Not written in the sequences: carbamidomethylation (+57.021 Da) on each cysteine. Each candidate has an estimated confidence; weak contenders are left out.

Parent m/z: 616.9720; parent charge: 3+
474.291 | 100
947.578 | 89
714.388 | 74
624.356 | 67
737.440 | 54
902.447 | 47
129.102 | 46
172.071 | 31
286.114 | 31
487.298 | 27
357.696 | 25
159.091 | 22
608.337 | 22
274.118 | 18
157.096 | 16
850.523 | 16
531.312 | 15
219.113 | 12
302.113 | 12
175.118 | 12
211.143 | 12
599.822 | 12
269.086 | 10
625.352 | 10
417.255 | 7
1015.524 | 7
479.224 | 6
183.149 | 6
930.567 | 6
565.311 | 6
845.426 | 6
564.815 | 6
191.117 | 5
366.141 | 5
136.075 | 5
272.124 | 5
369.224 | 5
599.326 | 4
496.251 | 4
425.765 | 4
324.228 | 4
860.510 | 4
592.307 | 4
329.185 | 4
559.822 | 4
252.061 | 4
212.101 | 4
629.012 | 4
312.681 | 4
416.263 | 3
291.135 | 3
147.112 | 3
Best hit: GVDWFASAIGMPAEK[+114.0429]R - 99%
Molecular formula: C82H125N23O24S
Theoretical neutral mass: 1847.8989 Da
Explained intensity: 30%
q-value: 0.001
From protein: Major facilitator superfamily domain-containing protein 10 (Mfsd10, Q9D2V8)
Species: Mus musculus
Observed mass: 1847.894 Da
Order not fixed by the main ion series: G1-V2, W4-A8, P12-E14
Peak assignments:
mz,ion
175.118,y1 +R
417.255,y2 +K[+114.0429]
714.388,y5 +PAE
357.696,y5^2
845.426,y6 +M
902.447,y7 +G
1015.524,y8 +I
157.096,b2 +GV
272.124,b3 +D
599.326,y4-18
129.102,a2
159.091,imm(W)

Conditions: Sample from Mus musculus. Conditions of this sample: material: macrophages; treatment: vehicle (PBS); extract: K-ε-GG ubiquitin remnant peptide enrichment. Proteins were digested with trypsin. Instrument and fragmentation method: Q Exactive, HCD.